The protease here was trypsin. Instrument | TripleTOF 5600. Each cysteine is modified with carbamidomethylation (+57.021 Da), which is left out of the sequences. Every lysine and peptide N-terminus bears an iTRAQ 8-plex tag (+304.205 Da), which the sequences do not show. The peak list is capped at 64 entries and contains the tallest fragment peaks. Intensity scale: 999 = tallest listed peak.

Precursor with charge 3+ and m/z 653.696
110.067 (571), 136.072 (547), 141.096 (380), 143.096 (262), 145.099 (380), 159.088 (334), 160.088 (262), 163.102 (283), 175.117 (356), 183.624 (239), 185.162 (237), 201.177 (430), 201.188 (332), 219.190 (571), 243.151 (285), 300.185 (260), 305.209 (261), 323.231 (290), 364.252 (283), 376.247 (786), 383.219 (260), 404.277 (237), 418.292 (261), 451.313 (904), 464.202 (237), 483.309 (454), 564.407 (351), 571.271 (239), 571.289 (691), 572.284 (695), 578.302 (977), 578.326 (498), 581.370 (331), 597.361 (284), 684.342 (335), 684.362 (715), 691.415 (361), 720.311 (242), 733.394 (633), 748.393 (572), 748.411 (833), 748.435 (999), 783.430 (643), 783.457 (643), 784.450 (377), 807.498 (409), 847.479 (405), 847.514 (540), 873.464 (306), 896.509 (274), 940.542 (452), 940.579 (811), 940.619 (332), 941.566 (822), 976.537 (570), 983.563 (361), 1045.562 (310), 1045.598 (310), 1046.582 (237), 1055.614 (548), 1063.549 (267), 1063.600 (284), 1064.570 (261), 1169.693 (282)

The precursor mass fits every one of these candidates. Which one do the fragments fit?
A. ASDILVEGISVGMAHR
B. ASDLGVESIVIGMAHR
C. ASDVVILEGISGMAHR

Candidate B: ASDLGVESIVIGMAHR.

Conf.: very high, 99%
Assignments: 175.117 [y1 +R]; 383.219 [y3 +AH]; 571.271 [y5 +GM]; 684.362 [y6 +I]; 783.430 [y7 +V]; 896.509 [y8 +I]; 983.563 [y9 +S]; 376.247 [b1 +A]; 578.302 [b3 +SD]; 748.411 [b5 +LG]; 847.479 [b6 +V]; 976.537 [b7 +E]; 1063.549 [b8 +S]; 1045.562 [b8-H2O]; 305.209 [tag ion]